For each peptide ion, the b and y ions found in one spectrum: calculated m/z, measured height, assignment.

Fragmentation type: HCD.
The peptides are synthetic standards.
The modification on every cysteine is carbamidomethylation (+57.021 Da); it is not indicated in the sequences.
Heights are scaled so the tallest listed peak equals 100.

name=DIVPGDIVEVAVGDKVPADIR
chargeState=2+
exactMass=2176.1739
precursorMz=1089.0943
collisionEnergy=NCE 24
M/Z, rel_int, Annotation
175.119, 4, y1
229.118, 16, b2
288.203, 63, y2
328.187, 6, b3
425.239, 1, b4
482.261, 5, b5
571.320, 32, y5
597.288, 1, b6
670.388, 5, y6
710.372, 9, b7
734.412, 1, y14++
790.954, 8, y15++
798.483, 10, y7
809.440, 4, b8
913.510, 2, y8
925.505, 100, y18++
938.483, 4, b9
970.532, 14, y9
975.039, 10, y19++
1031.581, 8, y20++
1037.551, 7, b10
1069.600, 8, y10
1108.589, 7, b11
1140.637, 13, y11
1207.657, 4, b12
1239.706, 6, y12
1368.748, 6, y13
1379.705, 2, b14
1467.817, 6, y14
1606.869, 8, b16
1850.002, 9, y18
1889.985, 14, b19
END

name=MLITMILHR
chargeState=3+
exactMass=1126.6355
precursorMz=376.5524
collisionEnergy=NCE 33
M/Z, rel_int, Annotation
156.593, 4, y2++
175.119, 70, y1
213.135, 6, y3++
245.132, 22, b2
269.677, 3, y4++
312.178, 41, y2
358.216, 3, b3
385.721, 12, y6++
425.262, 73, y3
459.264, 5, b4
538.346, 76, y4
669.386, 64, y5
770.434, 100, y6
883.518, 5, y7
END

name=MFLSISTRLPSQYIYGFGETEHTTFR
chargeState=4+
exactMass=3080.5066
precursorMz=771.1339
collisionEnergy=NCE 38
M/Z, rel_int, Annotation
175.119, 34, y1
264.133, 6, y6+++
279.116, 100, b2
322.187, 9, y2
331.174, 11, y5++
392.200, 18, b3
423.235, 18, y3
446.220, 7, y7++
479.232, 4, b4
524.283, 38, y4
525.294, 10, b9++
539.252, 15, y9++
612.786, 12, y10++
661.342, 57, y5
681.366, 3, b12++
722.828, 8, y12++
790.384, 21, y6
819.440, 13, b14++
891.432, 43, y7
897.445, 3, y23+++
936.497, 5, b8
1020.474, 12, y8
1049.581, 4, b9
1077.496, 55, y9
1224.564, 20, y10
1245.606, 3, y21++
1281.586, 60, y11
1345.664, 3, y23++
1361.725, 4, b12
1444.649, 45, y12
1557.733, 7, y13
1720.797, 2, y14
END

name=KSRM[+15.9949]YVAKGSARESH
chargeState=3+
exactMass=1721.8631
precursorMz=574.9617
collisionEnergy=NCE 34
M/Z, rel_int, Annotation
156.077, 31, y1
372.175, 12, y7++
436.223, 14, y8++
471.741, 14, y9++
490.771, 14, b8++
519.271, 13, b4
519.282, 13, b9++
686.322, 23, y6
743.343, 100, y7
852.440, 14, b7
871.438, 21, y8
942.475, 26, y9
END

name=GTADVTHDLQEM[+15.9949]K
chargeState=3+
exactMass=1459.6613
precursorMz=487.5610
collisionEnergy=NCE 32
M/Z, rel_int, Annotation
147.113, 36, y1
159.076, 68, b2
212.099, 24, y3++
294.148, 35, y2
423.191, 11, y3
458.713, 54, y7++
509.237, 71, y8++
551.249, 13, y4
558.771, 42, y9++
616.285, 66, y10++
651.803, 100, y11++
664.333, 14, y5
682.315, 3, b7
779.360, 40, y6
916.419, 29, y7
1017.467, 17, y8
END

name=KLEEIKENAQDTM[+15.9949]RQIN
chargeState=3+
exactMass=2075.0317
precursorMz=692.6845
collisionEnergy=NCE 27
M/Z, rel_int, Annotation
133.061, 51, y1
242.186, 27, b2
246.145, 13, y2
371.229, 11, b3
492.772, 8, b8++
500.271, 10, b4
528.290, 16, b9++
530.305, 13, y4
592.320, 12, b10++
613.356, 31, b5
649.833, 41, b11++
677.340, 15, y5
732.349, 17, y12++
778.388, 32, y6
788.891, 13, y13++
851.925, 17, b14++
853.412, 31, y14++
893.415, 42, y7
915.954, 37, b15++
917.934, 100, y15++
972.496, 52, b16++
974.476, 97, y16++
1021.473, 23, y8
1055.573, 8, b9
END